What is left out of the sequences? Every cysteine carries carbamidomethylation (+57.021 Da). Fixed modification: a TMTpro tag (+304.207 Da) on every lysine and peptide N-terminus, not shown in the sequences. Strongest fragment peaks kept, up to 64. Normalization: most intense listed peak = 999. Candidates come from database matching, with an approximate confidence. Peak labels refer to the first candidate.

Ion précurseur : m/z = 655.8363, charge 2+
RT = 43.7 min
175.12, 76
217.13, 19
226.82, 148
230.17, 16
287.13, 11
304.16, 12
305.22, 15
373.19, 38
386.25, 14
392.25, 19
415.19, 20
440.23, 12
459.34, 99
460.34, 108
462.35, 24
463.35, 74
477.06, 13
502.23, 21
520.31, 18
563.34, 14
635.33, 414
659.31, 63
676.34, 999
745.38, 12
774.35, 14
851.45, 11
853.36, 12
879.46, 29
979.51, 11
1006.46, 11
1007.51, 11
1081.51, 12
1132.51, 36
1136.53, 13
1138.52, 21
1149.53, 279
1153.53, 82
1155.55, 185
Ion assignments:
- y1 +R, 175.12
- y2 +E, 304.16
- y5 +PFQ, 676.34
- b1 +S, 392.25
- b2 +Q, 520.31
- b3 +D, 635.33
- b5 +PF, 879.46
- b6 +Q, 1007.51
- y2-NH3, 287.13
- y3-NH3, 415.19
- y5-NH3, 659.31
- y6-NH3, 774.35
- a5, 851.45
- int PFQ, 373.19
- int PFQE, 502.23
- whole tag, 305.22
Proposed peptide: SQDPFQER - high
Modified residues: only the fixed ones; Theoretical neutral mass: 1309.6587 Da; Backbone bonds with an ion: 6 of 7; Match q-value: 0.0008; Precursor neutral mass: 1309.658 Da; Order not fixed by the main ion series: P4-F5

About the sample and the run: Peptides were generated by digestion with trypsin. The spectra were recorded on Orbitrap Fusion Lumos.